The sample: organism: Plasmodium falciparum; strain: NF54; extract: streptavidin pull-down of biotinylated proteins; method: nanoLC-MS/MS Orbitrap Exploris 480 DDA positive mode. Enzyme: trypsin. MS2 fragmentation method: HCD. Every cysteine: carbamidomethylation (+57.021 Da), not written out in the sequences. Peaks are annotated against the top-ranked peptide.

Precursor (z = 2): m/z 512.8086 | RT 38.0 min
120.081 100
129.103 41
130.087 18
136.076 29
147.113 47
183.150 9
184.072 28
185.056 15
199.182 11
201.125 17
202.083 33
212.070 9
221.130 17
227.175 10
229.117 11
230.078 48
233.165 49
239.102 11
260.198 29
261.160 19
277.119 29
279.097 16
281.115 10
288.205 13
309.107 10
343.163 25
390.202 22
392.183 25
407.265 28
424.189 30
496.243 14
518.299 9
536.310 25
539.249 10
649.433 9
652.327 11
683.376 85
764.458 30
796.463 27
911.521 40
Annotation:
147.113: y1
260.198: y2
649.433: y5
764.458: y6
911.521: y7
261.160: b2
539.249: b4
652.327: b5
129.103: y1-18
130.087: y1-17
233.165: a2
392.183: internal-DYL
120.081: imm F
136.076: imm Y
Match: IFDYLLLK (secure)
PTMs: none
Calculated monoisotopic mass: 1023.6005 Da
Bonds covered: 7 of 7